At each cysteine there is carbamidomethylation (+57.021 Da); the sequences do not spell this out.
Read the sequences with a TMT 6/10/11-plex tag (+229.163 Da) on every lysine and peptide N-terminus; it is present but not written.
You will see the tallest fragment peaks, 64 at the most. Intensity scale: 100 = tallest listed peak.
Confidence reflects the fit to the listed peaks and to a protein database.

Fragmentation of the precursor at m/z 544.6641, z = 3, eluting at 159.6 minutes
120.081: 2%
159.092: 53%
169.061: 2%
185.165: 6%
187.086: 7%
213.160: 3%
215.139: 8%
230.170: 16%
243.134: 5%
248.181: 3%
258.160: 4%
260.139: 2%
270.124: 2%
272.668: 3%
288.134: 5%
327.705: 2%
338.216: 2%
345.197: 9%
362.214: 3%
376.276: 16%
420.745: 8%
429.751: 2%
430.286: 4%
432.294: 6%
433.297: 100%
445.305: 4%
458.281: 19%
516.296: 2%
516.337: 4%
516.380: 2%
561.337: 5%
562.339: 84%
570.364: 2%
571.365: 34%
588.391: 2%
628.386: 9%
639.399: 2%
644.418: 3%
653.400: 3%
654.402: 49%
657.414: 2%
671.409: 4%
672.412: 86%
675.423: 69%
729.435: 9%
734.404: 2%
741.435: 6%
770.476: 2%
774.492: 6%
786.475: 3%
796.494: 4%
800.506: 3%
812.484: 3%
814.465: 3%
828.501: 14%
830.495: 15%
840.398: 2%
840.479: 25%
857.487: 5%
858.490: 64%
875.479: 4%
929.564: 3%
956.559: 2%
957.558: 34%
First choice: DLLTWVLEGK (very strong)
Elemental formula: C71[13C]8H128N14[15N]2O20; Calculated mass: 1630.9700 Da; Mass error: +0.3 ppm; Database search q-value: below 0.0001; Precursor neutral mass: 1630.970 Da
Matched peaks:
| m/z | ion |
|---|---|
| 376.276 | y(1) |
| 433.297 | y(2) |
| 562.339 | y(3) |
| 675.423 | y(4) |
| 338.216 | y(4)++ |
| 774.492 | y(5) |
| 345.197 | b(1) |
| 458.281 | b(2) |
| 571.365 | b(3) |
| 672.412 | b(4) |
| 858.490 | b(5) |
| 957.558 | b(6) |
| 272.668 | y(3)-H2O++ |
| 657.414 | y(4)-H2O |
| 654.402 | b(4)-H2O |
| 840.479 | b(5)-H2O |
| 430.286 | a(2) |
| 644.418 | a(4) |
| 830.495 | a(5) |
| 929.564 | a(6) |
| 185.165 | internal VL-CO |
| 213.160 | internal VL |
| 215.139 | internal LT |
| 243.134 | internal LE |
| 260.139 | internal TW-CO |
| 270.124 | internal TW-H2O |
| 288.134 | internal TW |
| 159.092 | Imm-W |
| 230.170 | cleaved tag |

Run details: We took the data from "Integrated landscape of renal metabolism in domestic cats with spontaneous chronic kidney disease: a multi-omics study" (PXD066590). The sample originates from Felis catus. The sample: material: kidney medulla. Cleavage enzyme: trypsin. Acquired on Orbitrap Fusion Lumos.